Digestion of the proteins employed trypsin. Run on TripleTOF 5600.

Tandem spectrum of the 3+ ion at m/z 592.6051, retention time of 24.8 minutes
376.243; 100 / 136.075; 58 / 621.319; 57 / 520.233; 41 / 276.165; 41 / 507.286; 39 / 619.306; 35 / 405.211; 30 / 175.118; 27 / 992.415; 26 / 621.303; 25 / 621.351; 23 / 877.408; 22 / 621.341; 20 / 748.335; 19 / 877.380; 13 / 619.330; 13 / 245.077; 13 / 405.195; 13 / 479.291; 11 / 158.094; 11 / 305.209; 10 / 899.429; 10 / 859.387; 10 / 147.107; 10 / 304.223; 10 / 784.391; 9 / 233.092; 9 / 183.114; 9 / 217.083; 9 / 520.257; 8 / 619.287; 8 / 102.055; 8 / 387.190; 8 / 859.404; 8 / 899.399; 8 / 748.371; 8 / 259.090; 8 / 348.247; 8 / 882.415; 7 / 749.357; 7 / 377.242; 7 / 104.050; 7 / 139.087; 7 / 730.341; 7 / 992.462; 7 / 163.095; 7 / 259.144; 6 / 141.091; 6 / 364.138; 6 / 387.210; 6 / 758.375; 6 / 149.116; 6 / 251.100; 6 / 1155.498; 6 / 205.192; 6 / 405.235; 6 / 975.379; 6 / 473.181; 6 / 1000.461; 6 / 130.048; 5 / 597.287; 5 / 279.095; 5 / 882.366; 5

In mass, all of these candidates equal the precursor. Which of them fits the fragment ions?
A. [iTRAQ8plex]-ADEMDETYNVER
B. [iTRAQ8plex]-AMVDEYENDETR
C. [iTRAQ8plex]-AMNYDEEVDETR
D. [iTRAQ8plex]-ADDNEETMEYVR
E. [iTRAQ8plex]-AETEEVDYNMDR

[iTRAQ8plex]-AMNYDEEVDETR, choice C. Match counts for b and y ions: 3 for A, 6 for B, 14 for C, 2 for D and 2 for E.

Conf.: confident, 99%
Peak labels:
- y1, 175.12
- y2, 276.17
- y3, 405.21
- y4, 520.23
- y5, 619.31
- y6, 748.34
- y7, 877.38
- y8, 992.42
- y9, 1155.50
- b1, 376.24
- b2, 507.29
- b3, 621.34
- b4, 784.39
- b5, 899.43
- y1-17, 158.09
- y2-17, 259.14
- y6-18, 730.34
- y7-18, 859.39
- y8-17, 975.38
- a2, 479.29
- internal DE, 245.08
- internal YD-28, 251.10
- internal EE, 259.09
- internal YD, 279.10
- imm. E, 102.06
- imm. M, 104.05
- imm. Y, 136.08
- whole tag, 305.21